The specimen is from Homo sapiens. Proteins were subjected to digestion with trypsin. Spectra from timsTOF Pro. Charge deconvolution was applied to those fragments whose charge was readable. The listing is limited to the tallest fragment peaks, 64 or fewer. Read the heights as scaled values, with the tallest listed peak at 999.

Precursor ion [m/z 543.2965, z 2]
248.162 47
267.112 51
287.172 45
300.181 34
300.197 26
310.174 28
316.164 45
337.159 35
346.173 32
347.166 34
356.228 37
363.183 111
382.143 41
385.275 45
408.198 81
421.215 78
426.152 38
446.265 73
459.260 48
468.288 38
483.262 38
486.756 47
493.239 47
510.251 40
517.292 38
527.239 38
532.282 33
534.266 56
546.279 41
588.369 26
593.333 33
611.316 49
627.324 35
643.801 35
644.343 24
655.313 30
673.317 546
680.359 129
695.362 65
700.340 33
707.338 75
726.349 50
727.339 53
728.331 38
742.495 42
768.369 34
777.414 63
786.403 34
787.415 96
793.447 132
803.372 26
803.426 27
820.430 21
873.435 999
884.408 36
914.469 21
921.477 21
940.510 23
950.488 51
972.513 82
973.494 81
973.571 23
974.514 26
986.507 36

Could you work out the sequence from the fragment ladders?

The neutral mass calculated from the precursor m/z 543.2965 and charge 2+ is 1084.578 Da.

y series, C-terminal end first, starting from the mass of water plus a proton (19.018):
y2 248.162: +229.144 = maybe K + T; order not shown
y3 363.183: +115.021 = D
y4 510.251: +147.068 = F
y5 673.317: +163.066 = Y
y6 786.403: +113.086 = L/I
y7 873.435: +87.032 = S
y8 972.513: +99.078 = V
Subtracting the last y ion from MH+: 113.07 = L/I

That gives LVSLYFD[229.144 Da]; these steps do not settle the rest. Any L could be I.

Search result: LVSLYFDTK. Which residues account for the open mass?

TK accounts for the 229.144 gap (calc. 229.143).
Total: 1084.580 Da calculated, 1084.578 Da from the precursor.

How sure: high, 99%
Fragment ions: 248.162 y2, 363.183 y3, 510.251 y4, 673.317 y5, 337.159 y5(2+), 786.403 y6, 873.435 y7, 972.513 y8, 486.756 y8(2+), 300.197 b3, 655.313 y5-18, 820.430 b7-18, 921.477 b8-18